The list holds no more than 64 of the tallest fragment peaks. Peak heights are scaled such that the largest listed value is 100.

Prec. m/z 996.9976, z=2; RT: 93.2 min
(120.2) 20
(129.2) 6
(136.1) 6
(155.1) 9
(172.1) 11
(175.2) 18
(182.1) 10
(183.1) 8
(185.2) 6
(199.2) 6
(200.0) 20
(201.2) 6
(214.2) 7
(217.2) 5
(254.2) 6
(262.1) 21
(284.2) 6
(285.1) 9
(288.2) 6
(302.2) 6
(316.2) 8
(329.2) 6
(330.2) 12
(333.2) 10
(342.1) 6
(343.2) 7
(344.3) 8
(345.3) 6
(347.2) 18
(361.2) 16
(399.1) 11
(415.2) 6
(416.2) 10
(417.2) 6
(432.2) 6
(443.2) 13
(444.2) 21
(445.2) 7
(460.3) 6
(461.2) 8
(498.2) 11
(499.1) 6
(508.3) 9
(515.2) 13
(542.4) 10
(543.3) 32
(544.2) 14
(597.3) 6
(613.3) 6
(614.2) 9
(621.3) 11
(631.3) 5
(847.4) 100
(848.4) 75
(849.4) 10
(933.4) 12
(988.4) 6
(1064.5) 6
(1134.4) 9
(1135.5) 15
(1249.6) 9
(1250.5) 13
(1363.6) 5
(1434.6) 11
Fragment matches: 175.2: y1 +R | 361.2: y2 +W | 508.3: y3 +F | 621.3: y4 +L | 847.4: y6 +PE | 1134.4: y9 +ATD | 1249.6: y10 +D | 933.4: y16(2+) | 200.0: b2 +QA | 347.2: b3 +F | 461.2: b4 +N | 631.3: b6 +VA | 343.2: y2-H2O | 182.1: b2-H2O | 329.2: b3-H2O | 330.2: b3-NH3 | 443.2: b4-H2O | 444.2: b4-NH3 | 542.4: b5-H2O | 543.3: b5-NH3 | 613.3: b6-H2O | 614.2: b6-NH3 | 172.1: a2 | 120.2: imm F | 445.2: b4-NH3 iso1 | 544.2: b5-NH3 iso1
Possible identities:
  QAFNVAIDATDPELFWR [secure]
Modified residues: none
Calculated mass: 1991.9741 Da
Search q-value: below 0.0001
Protein: Uncharacterized protein (SPN3US_0243, G5DEY6)
Protein positions: 381-397

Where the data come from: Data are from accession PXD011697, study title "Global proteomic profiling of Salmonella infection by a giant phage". The sample is from Salmonella phage SPN3US. Sample conditions: material: cells; medium: M9CA medium with glucose. The digesting enzyme was trypsin. The spectra were recorded on Orbitrap Fusion Lumos. Low-resolution MS/MS; allow 0.5 m/z on fragment masses.